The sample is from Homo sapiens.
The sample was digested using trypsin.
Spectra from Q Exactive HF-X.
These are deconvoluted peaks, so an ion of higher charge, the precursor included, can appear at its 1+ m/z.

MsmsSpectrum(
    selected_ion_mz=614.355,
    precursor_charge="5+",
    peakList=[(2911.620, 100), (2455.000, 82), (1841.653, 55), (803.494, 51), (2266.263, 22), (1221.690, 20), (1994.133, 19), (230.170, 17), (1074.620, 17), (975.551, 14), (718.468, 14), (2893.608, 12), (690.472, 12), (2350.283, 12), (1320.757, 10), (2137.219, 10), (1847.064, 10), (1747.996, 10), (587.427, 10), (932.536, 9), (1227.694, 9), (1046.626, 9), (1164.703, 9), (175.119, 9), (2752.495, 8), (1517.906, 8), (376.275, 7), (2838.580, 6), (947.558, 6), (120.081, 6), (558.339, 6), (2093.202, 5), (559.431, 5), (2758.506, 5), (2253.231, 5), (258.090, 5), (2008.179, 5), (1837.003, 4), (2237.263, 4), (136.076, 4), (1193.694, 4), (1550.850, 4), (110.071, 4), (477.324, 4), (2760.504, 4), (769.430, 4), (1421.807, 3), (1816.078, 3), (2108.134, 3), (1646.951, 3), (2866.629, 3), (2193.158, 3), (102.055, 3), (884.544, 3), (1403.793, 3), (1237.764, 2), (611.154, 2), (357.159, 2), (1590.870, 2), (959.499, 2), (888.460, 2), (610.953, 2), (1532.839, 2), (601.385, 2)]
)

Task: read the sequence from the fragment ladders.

With m/z 614.355 and charge 5+, the precursor has a neutral mass of 3066.739 Da.

y series, C-terminal residue first, counted from water plus a proton (19.018):
y1 175.119: +156.101 = R
y 803.494: +628.375 = residues not identified by this step
y 932.536: +129.042 = E
y 1517.906: +585.370 = residues not identified by this step
y 1646.951: +129.045 = E
y 1747.996: +101.045 = T
y 1847.064: +99.068 = V
y 1994.133: +147.069 = F
y 2093.202: +99.069 = V
y 2253.231: +160.029 = C(+57.02)
y 2350.283: +97.052 = P
From: last y ion; to: whole peptide (MH+); difference: 717.46 = a gap that fits K(+229.16) + M, after taking off the terminal +229.16 (order open)

b series | from N-terminus | start H+ (1.007):
b1 587.427: +586.420 = K(+229.16) with the terminal +229.16
b2 718.468: +131.041 = M
b4 975.551: +257.083 = a gap that fits C(+57.02) + P, or E + Q (order open)
b5 1074.620: +99.069 = V
b6 1221.690: +147.070 = F
b7 1320.757: +99.067 = V
b8 1421.807: +101.050 = T
b9 1550.850: +129.043 = E

From these steps alone: (+229.16)-K(+229.16)MPC(+57.02)VFVTE<gap 585.370>E<gap 628.375>R.

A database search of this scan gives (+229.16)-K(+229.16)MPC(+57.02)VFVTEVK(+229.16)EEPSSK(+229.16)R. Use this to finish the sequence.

VK(+229.16)E accounts for the 585.370 gap (calc. 585.369).
PSSK(+229.16) accounts for the 628.375 gap (calc. 628.375).
The peptide's calculated mass is 3066.738 Da.

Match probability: 0.99
Peaks accounted for: {"y1": 175.12, "y5": 803.49, "y6": 932.54, "y9": 1517.91, "y10": 1646.95, "y11": 1748.00, "y12": 1847.06, "y13": 1994.13, "y14": 2093.20, "y15": 2253.23, "y16": 2350.28, "b1": 587.43, "b2": 718.47, "b4": 975.55, "b5": 1074.62, "b6": 1221.69, "b7": 1320.76, "b8": 1421.81, "b9": 1550.85, "b8-H2O": 1403.79, "b9-H2O": 1532.84, "a1": 559.43, "a2": 690.47, "a4": 947.56, "a5": 1046.63, "a6": 1193.69, "p-NH3 5+": 610.95, "int PC(+57.02)V": 357.16, "imm E": 102.06, "imm F": 120.08, "cleaved tag": 230.17, "p-NH3 5+ isotope": 611.15}